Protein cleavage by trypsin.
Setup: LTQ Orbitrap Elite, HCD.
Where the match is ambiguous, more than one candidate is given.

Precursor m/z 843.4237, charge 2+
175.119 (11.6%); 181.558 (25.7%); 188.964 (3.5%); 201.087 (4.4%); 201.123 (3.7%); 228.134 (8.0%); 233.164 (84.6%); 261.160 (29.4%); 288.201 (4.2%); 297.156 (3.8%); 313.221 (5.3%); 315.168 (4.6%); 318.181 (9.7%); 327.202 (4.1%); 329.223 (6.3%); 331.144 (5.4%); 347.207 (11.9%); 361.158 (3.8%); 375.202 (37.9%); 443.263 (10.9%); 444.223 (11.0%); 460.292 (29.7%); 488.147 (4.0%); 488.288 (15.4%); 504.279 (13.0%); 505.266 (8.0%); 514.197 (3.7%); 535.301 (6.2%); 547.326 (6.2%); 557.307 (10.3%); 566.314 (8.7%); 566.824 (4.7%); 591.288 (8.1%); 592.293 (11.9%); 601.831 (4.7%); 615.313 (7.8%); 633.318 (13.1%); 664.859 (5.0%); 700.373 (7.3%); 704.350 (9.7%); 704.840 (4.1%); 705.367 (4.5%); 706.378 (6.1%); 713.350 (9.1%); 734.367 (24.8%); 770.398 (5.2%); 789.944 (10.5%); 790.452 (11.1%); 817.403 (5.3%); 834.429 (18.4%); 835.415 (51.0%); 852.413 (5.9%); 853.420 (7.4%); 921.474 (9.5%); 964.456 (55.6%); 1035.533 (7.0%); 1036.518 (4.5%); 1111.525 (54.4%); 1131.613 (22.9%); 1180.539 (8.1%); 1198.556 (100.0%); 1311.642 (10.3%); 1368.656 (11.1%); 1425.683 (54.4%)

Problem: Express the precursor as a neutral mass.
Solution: 1684.833 Da; that is (m/z − 1.00728) times 2.

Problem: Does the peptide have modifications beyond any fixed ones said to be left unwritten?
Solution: No modification to report.

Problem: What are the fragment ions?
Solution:
m/z 175.119: y1
m/z 201.123: internal LS
m/z 228.134: internal IGG
m/z 233.164: a2
m/z 261.160: b2
m/z 288.201: y2
m/z 315.168: internal GGLS
m/z 318.181: b3
m/z 347.207: a4
m/z 375.202: b4
m/z 460.292: a5
m/z 488.288: b5
m/z 504.279: y4
m/z 557.307: b6-H2O
m/z 615.313: y5-H2O
m/z 633.318: y5
m/z 713.350: y13 2+
m/z 734.367: y6
m/z 817.403: y7-H2O
m/z 835.415: y7
m/z 964.456: y8
m/z 1111.525: y9
m/z 1180.539: y10-H2O
m/z 1198.556: y10
m/z 1311.642: y11
m/z 1368.656: y12
m/z 1425.683: y13

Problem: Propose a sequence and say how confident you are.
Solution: FIGGLSFETTEESLR
Assignment confidence: very strong, 99%
Other contenders: nothing close

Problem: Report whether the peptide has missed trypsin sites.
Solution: Count: 0.